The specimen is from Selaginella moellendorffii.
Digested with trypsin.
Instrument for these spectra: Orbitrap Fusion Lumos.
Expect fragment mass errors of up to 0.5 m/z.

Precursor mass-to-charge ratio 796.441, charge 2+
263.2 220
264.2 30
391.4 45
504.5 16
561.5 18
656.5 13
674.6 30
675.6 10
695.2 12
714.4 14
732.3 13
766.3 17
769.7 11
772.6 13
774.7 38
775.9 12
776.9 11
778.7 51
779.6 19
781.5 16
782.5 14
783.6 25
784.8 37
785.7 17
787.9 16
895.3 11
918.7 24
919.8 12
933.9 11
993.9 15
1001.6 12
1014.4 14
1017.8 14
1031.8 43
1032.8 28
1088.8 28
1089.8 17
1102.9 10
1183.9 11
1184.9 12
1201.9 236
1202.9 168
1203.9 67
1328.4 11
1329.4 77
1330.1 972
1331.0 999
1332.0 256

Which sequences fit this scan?
NIFSLVDELGLKPF, 0.99

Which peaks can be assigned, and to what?
1331.0 b12 iso1 | 1330.1 b12 | 1201.9 b11 | 263.2 y2 | 1202.9 b11 iso1 | 391.4 y3 | 1031.8 b9 | 1032.8 b9 iso1 | 1088.8 b10 | 561.5 y5 | 1089.8 b10 iso1 | 504.5 y4

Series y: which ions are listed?
y2, y3, y4 and y5.